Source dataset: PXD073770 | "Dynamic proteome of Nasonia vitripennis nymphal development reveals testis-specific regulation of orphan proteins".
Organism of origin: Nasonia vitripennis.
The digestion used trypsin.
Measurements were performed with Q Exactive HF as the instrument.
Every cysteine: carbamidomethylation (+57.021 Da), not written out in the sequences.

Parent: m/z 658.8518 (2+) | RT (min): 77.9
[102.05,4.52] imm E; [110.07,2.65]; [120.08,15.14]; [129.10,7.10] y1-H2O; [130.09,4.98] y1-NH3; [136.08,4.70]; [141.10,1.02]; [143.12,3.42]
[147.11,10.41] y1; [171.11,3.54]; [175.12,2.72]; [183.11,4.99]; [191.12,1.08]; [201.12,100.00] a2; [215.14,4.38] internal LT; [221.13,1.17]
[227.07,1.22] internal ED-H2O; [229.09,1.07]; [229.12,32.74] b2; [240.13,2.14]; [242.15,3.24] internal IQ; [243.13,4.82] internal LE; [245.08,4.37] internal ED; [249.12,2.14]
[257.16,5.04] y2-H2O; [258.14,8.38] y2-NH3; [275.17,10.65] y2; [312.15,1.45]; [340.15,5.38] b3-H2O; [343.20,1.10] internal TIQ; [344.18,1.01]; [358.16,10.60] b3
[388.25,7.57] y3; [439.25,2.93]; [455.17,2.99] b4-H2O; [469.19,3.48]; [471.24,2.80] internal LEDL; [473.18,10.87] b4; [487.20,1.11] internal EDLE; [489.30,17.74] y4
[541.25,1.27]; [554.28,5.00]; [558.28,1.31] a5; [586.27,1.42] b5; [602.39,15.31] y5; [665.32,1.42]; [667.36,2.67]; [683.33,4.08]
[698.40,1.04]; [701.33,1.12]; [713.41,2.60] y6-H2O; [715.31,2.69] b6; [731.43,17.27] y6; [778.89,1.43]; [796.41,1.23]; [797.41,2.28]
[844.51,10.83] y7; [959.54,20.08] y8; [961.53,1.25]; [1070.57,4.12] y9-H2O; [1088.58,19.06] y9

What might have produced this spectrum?
1. DLEDLELTIQK: confident

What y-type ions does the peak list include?
y1, y2, y3, y4, y5, y6, y7, y8 and y9.